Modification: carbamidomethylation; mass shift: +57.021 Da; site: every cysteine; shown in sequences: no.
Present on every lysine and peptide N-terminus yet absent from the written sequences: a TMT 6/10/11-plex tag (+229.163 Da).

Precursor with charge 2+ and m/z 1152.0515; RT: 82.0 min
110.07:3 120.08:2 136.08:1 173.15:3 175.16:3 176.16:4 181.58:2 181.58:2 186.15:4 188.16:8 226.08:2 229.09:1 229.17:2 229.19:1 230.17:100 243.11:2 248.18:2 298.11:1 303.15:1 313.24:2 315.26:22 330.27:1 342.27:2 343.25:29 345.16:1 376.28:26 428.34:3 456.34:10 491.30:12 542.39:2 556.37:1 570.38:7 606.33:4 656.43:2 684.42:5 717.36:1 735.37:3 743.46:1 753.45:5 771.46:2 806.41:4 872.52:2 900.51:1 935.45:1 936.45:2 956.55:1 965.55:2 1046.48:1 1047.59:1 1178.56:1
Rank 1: IINNS[Phospho]FQNQEAEDDK (confidence 0.99)
Mods: phosphorylation on S5 | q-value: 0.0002 | Measured neutral mass: 2302.088 Da | Residues the ladder does not order: S5-Q9
Annotation:
110.07 3 unassigned
120.08 2 imm F
136.08 1 unassigned
173.15 3 unassigned
175.16 3 unassigned
176.16 4 unassigned
181.58 2 unassigned
181.58 2 unassigned
186.15 4 unassigned
188.16 8 unassigned
226.08 2 unassigned
229.09 1 internal-NN
229.17 2 unassigned
229.19 1 unassigned
230.17 100 tag ion
243.11 2 internal-QN
248.18 2 unassigned
298.11 1 unassigned
303.15 1 unassigned
313.24 2 unassigned
315.26 22 a1+
330.27 1 unassigned
342.27 2 unassigned
343.25 29 b1+
345.16 1 unassigned
376.28 26 y1+
428.34 3 a2+
456.34 10 b2+
491.30 12 y2+
542.39 2 a3+
556.37 1 unassigned
570.38 7 b3+
606.33 4 y3+
656.43 2 a4+
684.42 5 b4+
717.36 1 y4-H2O+
735.37 3 y4+
743.46 1 unassigned
753.45 5 b5-H3PO4+
771.46 2 unassigned
806.41 4 y5+
872.52 2 unassigned
900.51 1 b6-H3PO4+
935.45 1 y6+
936.45 2 y6+ M+1
956.55 1 unassigned
965.55 2 unassigned
1046.48 1 y7-NH3+
1047.59 1 unassigned
1178.56 1 unassigned

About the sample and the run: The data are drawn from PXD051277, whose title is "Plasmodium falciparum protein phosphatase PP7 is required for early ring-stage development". Organism(s): Plasmodium falciparum 3D7. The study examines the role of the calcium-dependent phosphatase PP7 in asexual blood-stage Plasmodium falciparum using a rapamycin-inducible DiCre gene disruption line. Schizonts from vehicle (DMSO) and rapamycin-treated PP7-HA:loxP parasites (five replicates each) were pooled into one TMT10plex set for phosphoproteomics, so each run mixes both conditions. Sample conditions: strain: 3D7 DiCre PP7-HA:loxP; material: schizonts (saponin-lysed parasite pellet); medium: RPMI 1640 with Albumax II in human erythrocytes; extract: SMOAC phosphopeptide enrichment, basic reversed-phase fractionation; tmt channels: vehicle (DMSO) vs rapamycin-induced PP7 disruption, 5 each; fraction: fraction 4. Proteolysis: trypsin. Data were collected with HCD fragmentation on Orbitrap Eclipse.